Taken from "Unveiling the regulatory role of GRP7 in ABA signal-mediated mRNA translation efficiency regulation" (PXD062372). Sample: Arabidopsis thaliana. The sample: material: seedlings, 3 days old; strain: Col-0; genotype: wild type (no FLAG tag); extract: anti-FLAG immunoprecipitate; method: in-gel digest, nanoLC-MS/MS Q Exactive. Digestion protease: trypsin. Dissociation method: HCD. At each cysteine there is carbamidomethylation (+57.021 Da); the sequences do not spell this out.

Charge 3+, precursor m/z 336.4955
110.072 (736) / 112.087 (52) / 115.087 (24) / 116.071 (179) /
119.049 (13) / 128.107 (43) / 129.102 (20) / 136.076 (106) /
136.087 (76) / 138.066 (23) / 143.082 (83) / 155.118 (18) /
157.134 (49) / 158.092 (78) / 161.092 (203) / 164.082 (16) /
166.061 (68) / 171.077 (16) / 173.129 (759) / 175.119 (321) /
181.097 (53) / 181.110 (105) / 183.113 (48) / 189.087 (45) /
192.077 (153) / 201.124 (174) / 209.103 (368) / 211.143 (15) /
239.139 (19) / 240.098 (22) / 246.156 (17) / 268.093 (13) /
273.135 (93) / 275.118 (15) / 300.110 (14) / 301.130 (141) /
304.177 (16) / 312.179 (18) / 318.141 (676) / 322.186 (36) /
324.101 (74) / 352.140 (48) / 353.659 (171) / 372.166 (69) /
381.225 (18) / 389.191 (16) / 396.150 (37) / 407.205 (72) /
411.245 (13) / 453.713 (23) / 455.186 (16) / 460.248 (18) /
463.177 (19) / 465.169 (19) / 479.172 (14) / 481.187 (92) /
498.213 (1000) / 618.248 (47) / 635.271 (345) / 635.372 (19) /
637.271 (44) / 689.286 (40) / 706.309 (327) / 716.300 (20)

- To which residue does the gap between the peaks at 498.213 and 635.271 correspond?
  Observed difference: 137.058. Matching residue: histidine (H). Residue mass: 137.059.

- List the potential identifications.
  TSLAHYCR 0.99

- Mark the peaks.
  110.072 = immonium H, 112.087 = immonium R-NH3, 136.076 = immonium Y, 158.092 = y1-NH3, 161.092 = a2, 171.077 = b2-H2O, 173.129 = SL-CO internal, 175.119 = y1, 181.110 = AH-CO internal, 183.113 = SL-H2O internal, 189.087 = b2, 201.124 = SL internal, 209.103 = AH internal, 273.135 = HY-CO internal, 301.130 = HY internal, 318.141 = y4 2+, 322.186 = LAH internal, 324.101 = YC internal, 353.659 = y5 2+, 372.166 = AHY internal, 453.713 = y7 2+, 481.187 = y3-NH3, 498.213 = y3, 618.248 = y4-NH3, 635.271 = y4, 689.286 = y5-NH3, 706.309 = y5

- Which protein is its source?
  Ribulose bisphosphate carboxylase large chain (rbcL, A0A8F5GFN2), residues 278 to 285.

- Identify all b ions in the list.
  b2.